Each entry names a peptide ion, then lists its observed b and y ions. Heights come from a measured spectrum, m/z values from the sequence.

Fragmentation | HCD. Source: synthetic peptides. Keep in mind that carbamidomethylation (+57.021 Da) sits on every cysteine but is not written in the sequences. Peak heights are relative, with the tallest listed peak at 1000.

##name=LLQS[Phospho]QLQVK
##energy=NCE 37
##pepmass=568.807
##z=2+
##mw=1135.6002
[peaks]
(147.113;1000) [y1]
(227.175;420) [b2]
(244.166;150) [y4^2+]
(246.181;650) [y2]
(355.234;90) [b3]
(374.240;480) [y3]
(487.324;590) [y4]
(512.265;60) [y8^2+]
(615.382;260) [y5]
(782.381;230) [y6]

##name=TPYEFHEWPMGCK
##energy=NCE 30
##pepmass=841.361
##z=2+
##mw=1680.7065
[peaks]
(147.113;280) [y1]
(199.108;190) [b2]
(307.143;230) [y2]
(362.171;190) [b3]
(364.165;420) [y3]
(491.214;270) [b4]
(495.205;220) [y4]
(522.723;70) [y8^2+]
(592.258;1000) [y5]
(638.282;70) [b5]
(742.310;210) [y11^2+]
(775.341;70) [b6]
(778.337;440) [y6]
(790.837;460) [y12^2+]
(904.384;240) [b7]
(907.380;350) [y7]
(1044.439;420) [y8]
(1090.463;240) [b8]
(1191.507;220) [y9]
(1320.550;240) [y10]
(1375.578;60) [b11]
(1483.613;100) [y11]

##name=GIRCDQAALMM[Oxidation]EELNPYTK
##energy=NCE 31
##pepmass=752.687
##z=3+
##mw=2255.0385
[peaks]
(147.113;180) [y1]
(171.113;30) [b2]
(248.160;250) [y2]
(327.214;40) [b3]
(365.669;40) [b6^2+]
(401.187;150) [b7^2+]
(411.224;100) [y3]
(436.706;250) [b8^2+]
(493.248;150) [b9^2+]
(508.277;1000) [y4]
(558.768;40) [b10^2+]
(570.766;90) [y9^2+]
(602.271;200) [b5]
(622.320;280) [y5]
(632.286;20) [b11^2+]
(636.286;40) [y10^2+]
(696.807;40) [b12^2+]
(728.347;20) [y12^2+]
(730.330;180) [b6]
(735.404;250) [y6]
(761.328;30) [b13^2+]
(801.367;250) [b7]
(827.894;10) [y14^2+]
(864.446;230) [y7]
(872.404;910) [b8]
(985.488;610) [b9]
(993.489;380) [y8]
(1116.529;240) [b10]
(1140.524;250) [y9]
(1263.564;40) [b11]
(1271.565;120) [y10]
(1384.649;20) [y11]
(1521.649;20) [b13]

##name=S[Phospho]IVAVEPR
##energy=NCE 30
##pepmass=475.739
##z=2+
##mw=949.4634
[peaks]
(175.119;50) [y1]
(250.645;10) [y4^2+]
(272.172;280) [y2]
(281.090;80) [b2]
(335.698;70) [y6^2+]
(380.158;70) [b3]
(401.214;170) [y3]
(451.195;20) [b4]
(500.283;390) [y4]
(571.320;1000) [y5]
(670.388;540) [y6]
(783.472;20) [y7]

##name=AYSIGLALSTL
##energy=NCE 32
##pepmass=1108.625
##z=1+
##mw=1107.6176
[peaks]
(132.102;51) [y1]
(233.150;308) [y2]
(235.108;590) [b2]
(320.182;205) [y3]
(322.140;1000) [b3]
(433.266;77) [y4]
(435.224;218) [b4]
(492.245;769) [b5]
(504.303;51) [y5]
(605.329;692) [b6]
(676.366;987) [b7]
(789.451;167) [b8]
(876.483;64) [b9]

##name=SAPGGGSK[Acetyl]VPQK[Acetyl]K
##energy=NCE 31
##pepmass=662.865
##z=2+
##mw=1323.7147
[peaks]
(147.113;30) [y1]
(159.076;20) [b2]
(317.218;70) [y2]
(445.277;10) [y3]
(542.330;490) [y4]
(583.830;1000) [y11^2+]
(619.349;20) [y12^2+]
(641.398;70) [y5]
(783.400;20) [b9]
(811.504;30) [y6]
(898.536;30) [y7]
(955.557;30) [y8]
(1012.579;60) [y9]
(1069.600;100) [y10]
(1166.653;40) [y11]

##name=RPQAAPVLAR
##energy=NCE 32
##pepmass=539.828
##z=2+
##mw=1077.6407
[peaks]
(175.119;1000) [y1]
(246.156;30) [y2]
(254.161;30) [b2]
(262.651;20) [b5^2+]
(311.177;160) [b6^2+]
(359.240;10) [y3]
(360.711;40) [b7^2+]
(413.251;10) [y8^2+]
(417.253;60) [b8^2+]
(452.772;30) [b9^2+]
(453.257;60) [b4]
(461.777;180) [y9^2+]
(524.294;130) [b5]
(555.361;120) [y5]
(626.398;70) [y6]
(697.436;110) [y7]
(720.415;430) [b7]
(825.494;70) [y8]
(833.499;300) [b8]
(904.536;360) [b9]
(922.547;600) [y9]

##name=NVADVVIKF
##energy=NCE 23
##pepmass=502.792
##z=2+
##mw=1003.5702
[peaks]
(166.086;60) [y1]
(214.119;400) [b2]
(285.156;60) [b3]
(294.181;120) [y2]
(400.183;30) [b4]
(407.265;40) [y3]
(420.253;30) [b8^2+]
(445.771;30) [y8^2+]
(499.251;30) [b5]
(506.334;60) [y4]
(598.320;60) [b6]
(605.402;50) [y5]
(711.404;70) [b7]
(720.429;140) [y6]
(791.466;1000) [y7]
(839.499;20) [b8]
(890.535;20) [y8]

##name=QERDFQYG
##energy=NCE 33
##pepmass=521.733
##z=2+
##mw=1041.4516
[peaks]
(239.103;500) [y2]
(258.108;20) [b2]
(265.122;20) [b4^2+]
(338.656;80) [b5^2+]
(402.685;50) [b6^2+]
(414.210;30) [b3]
(529.237;150) [b4]
(676.305;520) [b5]
(785.358;40) [y6]
(804.363;1000) [b6]
(914.400;30) [y7]

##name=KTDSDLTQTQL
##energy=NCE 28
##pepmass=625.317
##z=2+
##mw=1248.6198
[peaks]
(132.102;200) [y1]
(230.150;50) [b2]
(260.160;500) [y2]
(345.177;120) [b3]
(361.208;420) [y3]
(381.187;140) [b7^2+]
(432.209;60) [b4]
(445.217;90) [b8^2+]
(489.267;90) [y4]
(495.741;560) [b9^2+]
(547.236;260) [b5]
(559.770;130) [b10^2+]
(590.314;100) [y5]
(660.320;790) [b6]
(761.368;760) [b7]
(889.426;1000) [b8]
(990.474;510) [b9]
(1118.532;200) [b10]

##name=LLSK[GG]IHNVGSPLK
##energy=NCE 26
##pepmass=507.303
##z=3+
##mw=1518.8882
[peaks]
(147.113;40) [y1]
(227.175;90) [b2]
(357.250;20) [y3]
(426.240;20) [y8^2+]
(482.782;20) [y9^2+]
(501.303;110) [y5]
(600.372;10) [y6]
(603.851;50) [y10^2+]
(647.367;1000) [y11^2+]
(703.909;250) [y12^2+]
(714.414;30) [y7]
(851.473;20) [y8]
(964.557;10) [y9]

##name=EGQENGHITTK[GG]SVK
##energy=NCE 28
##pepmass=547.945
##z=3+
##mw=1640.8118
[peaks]
(147.113;140) [y1]
(315.130;80) [b3]
(333.213;80) [y3]
(514.298;210) [y8^2+]
(542.809;740) [y9^2+]
(575.351;150) [y4]
(599.831;900) [y10^2+]
(664.352;1000) [y11^2+]
(676.399;220) [y5]
(728.381;130) [y12^2+]
(756.892;260) [y13^2+]
(777.446;330) [y6]
(890.531;190) [y7]

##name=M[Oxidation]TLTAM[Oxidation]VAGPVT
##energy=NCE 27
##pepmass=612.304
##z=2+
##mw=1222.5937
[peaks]
(120.066;300) [y1]
(219.134;70) [y2]
(249.090;110) [b2]
(316.187;470) [y3]
(362.174;120) [b3]
(373.208;450) [y4]
(444.245;150) [y5]
(463.222;90) [b4]
(534.259;120) [b5]
(543.314;120) [y6]
(681.295;260) [b6]
(780.363;260) [b7]
(851.400;320) [b8]
(908.422;1000) [b9]